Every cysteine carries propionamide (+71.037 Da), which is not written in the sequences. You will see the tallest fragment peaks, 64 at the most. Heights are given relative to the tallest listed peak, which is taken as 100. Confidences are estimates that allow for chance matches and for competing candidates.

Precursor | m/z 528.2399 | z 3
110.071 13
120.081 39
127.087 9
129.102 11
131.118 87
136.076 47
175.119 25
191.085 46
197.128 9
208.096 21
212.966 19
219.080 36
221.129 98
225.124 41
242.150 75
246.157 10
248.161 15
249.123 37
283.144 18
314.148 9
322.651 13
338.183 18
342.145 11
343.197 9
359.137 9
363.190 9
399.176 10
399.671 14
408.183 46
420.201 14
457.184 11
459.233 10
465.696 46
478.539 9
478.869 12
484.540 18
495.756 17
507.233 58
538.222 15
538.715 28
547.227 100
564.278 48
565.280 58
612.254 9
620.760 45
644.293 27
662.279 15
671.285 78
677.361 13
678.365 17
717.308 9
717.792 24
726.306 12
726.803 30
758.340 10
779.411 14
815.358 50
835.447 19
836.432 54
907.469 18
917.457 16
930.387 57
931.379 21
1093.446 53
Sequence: LQTFYDGNHSCAR
Assignment confidence: very strong
Chemical formula: C67H99N21O22S; Theoretical neutral mass: 1581.6994 Da; Precursor mass error: -1.0 ppm; Matched intensity: 62%; Bonds covered: 11 of 12; Species: Bos taurus; Observed mass: 1581.698 Da
Interpreted peaks: 175.119 y1, 246.157 y2, 420.201 y3, 507.233 y4, 644.293 y5, 322.651 y5²⁺, 758.340 y6, 815.358 y7, 408.183 y7²⁺, 930.387 y8, 465.696 y8²⁺, 1093.446 y9, 547.227 y9²⁺, 620.760 y10²⁺, 671.285 y11²⁺, 242.150 b2, 343.197 b3, 399.176 y7-H2O²⁺, 399.671 y7-NH3²⁺, 457.184 y8-NH3²⁺, 538.222 y9-H2O²⁺, 538.715 y9-NH3²⁺, 612.254 y10-NH3²⁺, 662.279 y11-H2O²⁺, 726.306 y12-H2O²⁺, 726.803 y12-NH3²⁺, 225.124 b2-NH3, 221.129 int. TF-CO, 249.123 int. TF, 110.071 Imm-H, 120.081 Imm-F, 136.076 Imm-Y

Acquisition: Sample: Bos taurus. Sample details: strain: German Holstein; material: kidney cortex and medulla; medium: total mixed ration, 15% crude protein. Proteins were cut into peptides with trypsin. Which instrument? Q Exactive HF.